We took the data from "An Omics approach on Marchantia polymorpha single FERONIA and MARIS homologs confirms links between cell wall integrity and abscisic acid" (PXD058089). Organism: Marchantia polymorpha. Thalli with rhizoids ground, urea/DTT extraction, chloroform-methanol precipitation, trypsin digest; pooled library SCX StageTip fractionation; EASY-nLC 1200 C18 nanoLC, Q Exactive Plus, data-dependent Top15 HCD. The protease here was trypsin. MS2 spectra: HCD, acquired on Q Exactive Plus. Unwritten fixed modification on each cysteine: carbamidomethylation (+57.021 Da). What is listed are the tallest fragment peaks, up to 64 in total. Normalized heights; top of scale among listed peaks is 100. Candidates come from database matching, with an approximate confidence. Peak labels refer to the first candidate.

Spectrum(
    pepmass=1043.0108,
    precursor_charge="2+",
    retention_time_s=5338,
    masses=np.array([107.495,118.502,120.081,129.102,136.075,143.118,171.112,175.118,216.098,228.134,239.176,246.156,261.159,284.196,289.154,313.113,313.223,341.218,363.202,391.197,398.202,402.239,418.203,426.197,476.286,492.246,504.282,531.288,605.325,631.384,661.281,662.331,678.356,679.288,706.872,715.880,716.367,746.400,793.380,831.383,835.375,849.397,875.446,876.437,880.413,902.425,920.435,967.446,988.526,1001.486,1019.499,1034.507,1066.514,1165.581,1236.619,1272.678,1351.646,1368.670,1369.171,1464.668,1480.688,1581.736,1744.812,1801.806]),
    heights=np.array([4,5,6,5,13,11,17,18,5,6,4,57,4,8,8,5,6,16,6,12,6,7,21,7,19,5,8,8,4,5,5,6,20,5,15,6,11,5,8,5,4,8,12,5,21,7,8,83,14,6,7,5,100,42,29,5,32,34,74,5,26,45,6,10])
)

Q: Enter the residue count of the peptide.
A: 20 residues.

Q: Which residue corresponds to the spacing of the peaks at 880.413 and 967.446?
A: Difference 87.033, in line with serine (S) (residue mass 87.032).

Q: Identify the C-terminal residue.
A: R, arginine.

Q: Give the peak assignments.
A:
120.081	imm F
136.075	imm Y
143.118	a2
171.112	b2
175.118	y1
246.156	y2
261.159	FI internal
284.196	b3
313.223	a4
341.218	b4
418.203	y4
476.286	a5
504.282	b5
531.288	y5
605.325	b6
678.356	y6
793.380	y7
831.383	b8-H2O
849.397	b8
880.413	y8
902.425	b9-H2O
920.435	b9
967.446	y9
1001.486	b10-H2O
1019.499	b10
1066.514	y10
1165.581	y11
1236.619	y12
1351.646	y13
1480.688	y14
1581.736	y15
1744.812	y16
1801.806	y17

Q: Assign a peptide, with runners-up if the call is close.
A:
1. GILGYTEDAVVSSDFIGDAR, 99%